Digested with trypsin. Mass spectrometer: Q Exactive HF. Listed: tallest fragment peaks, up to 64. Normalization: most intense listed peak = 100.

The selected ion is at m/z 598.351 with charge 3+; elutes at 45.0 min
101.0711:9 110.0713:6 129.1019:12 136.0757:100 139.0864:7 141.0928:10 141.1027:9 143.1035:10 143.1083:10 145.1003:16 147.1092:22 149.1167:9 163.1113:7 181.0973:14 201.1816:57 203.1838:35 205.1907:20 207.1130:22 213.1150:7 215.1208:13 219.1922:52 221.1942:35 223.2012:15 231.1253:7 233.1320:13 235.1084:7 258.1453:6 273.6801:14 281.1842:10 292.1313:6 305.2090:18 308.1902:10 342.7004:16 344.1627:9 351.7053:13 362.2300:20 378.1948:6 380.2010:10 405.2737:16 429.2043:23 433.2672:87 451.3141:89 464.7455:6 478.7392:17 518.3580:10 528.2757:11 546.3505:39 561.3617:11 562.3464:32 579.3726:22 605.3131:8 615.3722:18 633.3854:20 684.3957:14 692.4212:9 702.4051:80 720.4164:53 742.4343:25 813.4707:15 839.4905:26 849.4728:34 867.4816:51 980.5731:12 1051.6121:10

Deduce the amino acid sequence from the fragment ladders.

For the precursor at m/z 598.351 in charge state 3+, the neutral mass is 1792.031 Da.

y series, read from the C-terminus, starting from water plus a proton (19.018):
y1 451.3141: +432.2963 = K(+304.21)
y2 579.3726: +128.0585 = Q
y3 742.4343: +163.0617 = Y
y4 813.4707: +71.0364 = A
Remainder from the last y ion to MH+: 979.57 = a gap of unknown composition

b series, read from the N-terminus, beginning at a proton (1.007):
b1 362.2300: +361.2227 = G with the terminal +304.21
b2 433.2672: +71.0372 = A
b3 546.3505: +113.0833 = L/I
b4 633.3854: +87.0349 = S
b5 720.4164: +87.0310 = S
b6 867.4816: +147.0652 = F
b7 980.5731: +113.0915 = L/I
b8 1051.6121: +71.0390 = A
The last b ion falls 723.42 short of MH+ minus water, which corresponds to a gap of unknown composition

The peptide [+304.2054]-GAISSFIAYQK[+304.2054] is the match, with a theoretical mass of 1792.034 Da. Telling L from I takes more than these masses.

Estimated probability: 0.99
Assigned peaks: 451.3141 [y1 +K[+304.2054]], 579.3726 [y2 +Q], 742.4343 [y3 +Y], 813.4707 [y4 +A], 362.2300 [b1 +[+304.2054]-G], 433.2672 [b2 +A], 546.3505 [b3 +I], 633.3854 [b4 +S], 720.4164 [b5 +S], 867.4816 [b6 +F], 980.5731 [b7 +I], 1051.6121 [b8 +A], 561.3617 [y2-18], 562.3464 [y2-17], 615.3722 [b4-18], 702.4051 [b5-18], 849.4728 [b6-18], 405.2737 [a2], 518.3580 [a3], 692.4212 [a5], 839.4905 [a6], 207.1130 [int. SF-28], 235.1084 [int. SF], 101.0711 [imm(Q)], 136.0757 [imm(Y)], 305.2090 [cleaved tag]